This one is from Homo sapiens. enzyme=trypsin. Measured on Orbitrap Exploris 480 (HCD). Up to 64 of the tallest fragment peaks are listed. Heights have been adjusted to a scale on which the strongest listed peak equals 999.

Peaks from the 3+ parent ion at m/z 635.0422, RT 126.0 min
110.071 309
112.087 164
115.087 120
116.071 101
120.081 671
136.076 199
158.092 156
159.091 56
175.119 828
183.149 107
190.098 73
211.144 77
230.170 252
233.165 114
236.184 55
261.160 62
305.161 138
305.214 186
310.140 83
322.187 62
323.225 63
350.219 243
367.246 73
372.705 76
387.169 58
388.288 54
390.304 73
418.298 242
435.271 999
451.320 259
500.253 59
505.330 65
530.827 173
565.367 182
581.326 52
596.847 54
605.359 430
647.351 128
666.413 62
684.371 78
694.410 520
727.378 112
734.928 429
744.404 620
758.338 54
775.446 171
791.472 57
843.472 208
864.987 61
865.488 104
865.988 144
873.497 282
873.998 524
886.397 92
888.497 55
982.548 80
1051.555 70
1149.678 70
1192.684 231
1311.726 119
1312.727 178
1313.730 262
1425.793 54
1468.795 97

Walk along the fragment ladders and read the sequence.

The precursor has m/z 635.0422 and charge 3+, which gives a neutral mass of 1902.105 Da.

With water plus a proton (19.018) as the starting point, the y ladder from the C-terminus reads:
y1 175.119: +156.101 = R
y2 322.187: +147.068 = F
y3 435.271: +113.084 = L/I
y5 647.351: +212.080 = perhaps D + P (order unknown)
y6 744.404: +97.053 = P
y7 843.472: +99.068 = V
From the end of the y ladder to the whole peptide (MH+): 1059.64 = a gap that this step does not resolve

b ions: N-terminus first, starting mass one proton (1.007):
b1 418.298: +417.291 = L/I with the terminal +304.21
b2 565.367: +147.069 = F
b3 694.410: +129.043 = E

b 694.410 plus y 843.472 differs from the neutral mass plus two protons by 366.24 = a gap that this step does not resolve

Together the steps give [+304.2071]-LFE<gap 366.24>VP<gap 212.080>LFR, with each open stretch written as its mass. L = Leu or Ile.

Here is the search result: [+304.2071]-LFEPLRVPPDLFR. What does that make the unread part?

PLR accounts for the 366.24 gap (calc. 366.238).
PD accounts for the 212.080 gap (calc. 212.080).
Peptide mass: 1902.105 Da (calculated).

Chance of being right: 0.99
What each peak is: R-NH3 immonium 112.087, F immonium 120.081, y1-NH3 158.092, y1 175.119, int(PL-CO) 183.149, int(PL) 211.144, int(LF-CO) 233.165, int(LF) 261.160, y2-NH3 305.161, whole tag 305.214, int(PPD) 310.140, y2 322.187, int(PLR) 367.246, y6²⁺ 372.705, a1 390.304, b1 418.298, y3 435.271, b6²⁺ 530.827, b2 565.367, y10-NH3²⁺ 596.847, y10²⁺ 605.359, y5 647.351, a3 666.413, b3 694.410, y6-NH3 727.378, b10²⁺ 734.928, y6 744.404, y7 843.472, y8-NH3 982.548, y10-NH3 1192.684, y12-NH3 1468.795